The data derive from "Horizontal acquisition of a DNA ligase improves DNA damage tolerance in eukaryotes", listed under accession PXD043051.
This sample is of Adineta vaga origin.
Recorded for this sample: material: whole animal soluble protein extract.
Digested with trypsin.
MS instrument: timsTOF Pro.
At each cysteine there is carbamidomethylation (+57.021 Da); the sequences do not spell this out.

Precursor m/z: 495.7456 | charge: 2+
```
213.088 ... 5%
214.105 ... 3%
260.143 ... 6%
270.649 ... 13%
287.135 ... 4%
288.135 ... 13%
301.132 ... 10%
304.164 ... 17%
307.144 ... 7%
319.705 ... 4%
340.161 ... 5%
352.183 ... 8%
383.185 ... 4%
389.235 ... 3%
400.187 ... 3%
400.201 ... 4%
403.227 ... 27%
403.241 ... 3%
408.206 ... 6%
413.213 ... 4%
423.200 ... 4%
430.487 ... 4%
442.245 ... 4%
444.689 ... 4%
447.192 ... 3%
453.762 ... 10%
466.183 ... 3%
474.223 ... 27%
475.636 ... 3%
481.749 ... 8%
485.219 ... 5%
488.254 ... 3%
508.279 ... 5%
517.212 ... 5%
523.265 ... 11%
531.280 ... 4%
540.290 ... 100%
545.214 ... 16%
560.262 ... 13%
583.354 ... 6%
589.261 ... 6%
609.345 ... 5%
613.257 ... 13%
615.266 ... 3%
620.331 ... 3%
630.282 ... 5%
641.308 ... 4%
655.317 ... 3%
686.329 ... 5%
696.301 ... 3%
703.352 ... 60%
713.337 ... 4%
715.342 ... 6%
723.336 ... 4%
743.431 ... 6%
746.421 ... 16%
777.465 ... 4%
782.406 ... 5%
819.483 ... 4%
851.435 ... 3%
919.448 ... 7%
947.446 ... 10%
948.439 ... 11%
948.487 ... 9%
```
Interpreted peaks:
304.164  y2
403.227  y3
540.290  y4
270.649  y4^2
703.352  y5
352.183  y5^2
919.448  y7
288.135  b3
287.135  y2-NH3
523.265  y4-NH3
686.329  y5-NH3
260.143  a3
301.132  int. YH
400.201  int. YHV
Candidate: AS(-h2o)FYHVER - 90%
PTMs: dehydration on S2 | Elemental formula: C46H63N13O12 | Theoretical neutral mass: 989.4719 Da | Precursor mass error: +4.8 ppm | Matched intensity: 49% | Bonds covered: 5 of 7 | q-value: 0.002 | Neutral mass: 989.477 Da